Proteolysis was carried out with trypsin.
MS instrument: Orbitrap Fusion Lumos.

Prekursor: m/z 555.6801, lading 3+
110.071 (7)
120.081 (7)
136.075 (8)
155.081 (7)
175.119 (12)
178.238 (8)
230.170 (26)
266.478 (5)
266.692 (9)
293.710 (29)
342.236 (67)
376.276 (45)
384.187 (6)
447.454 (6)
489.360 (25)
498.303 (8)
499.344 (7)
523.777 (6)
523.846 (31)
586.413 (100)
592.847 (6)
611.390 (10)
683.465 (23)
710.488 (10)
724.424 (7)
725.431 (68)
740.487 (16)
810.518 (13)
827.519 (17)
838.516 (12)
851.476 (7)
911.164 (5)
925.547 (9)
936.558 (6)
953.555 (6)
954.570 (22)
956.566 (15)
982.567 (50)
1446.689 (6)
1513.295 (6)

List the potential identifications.
LREVLNISGPPLK[TMT6plex]
Probability: 99%
Close rivals: n/a

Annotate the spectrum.
* 376.28 = y1
* 489.36 = y2
* 586.41 = y3
* 293.71 = y3 2+
* 683.47 = y4
* 342.24 = y4 2+
* 740.49 = y5
* 827.52 = y6
* 498.30 = b4
* 611.39 = b5
* 725.43 = b6
* 838.52 = b7
* 925.55 = b8
* 982.57 = b9
* 810.52 = a7
* 954.57 = a9
* 155.08 = int. GP
* 230.17 = intact tag

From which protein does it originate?
Cytosol aminopeptidase (LAP3, A0ABI7ZES9), residues 67 to 79.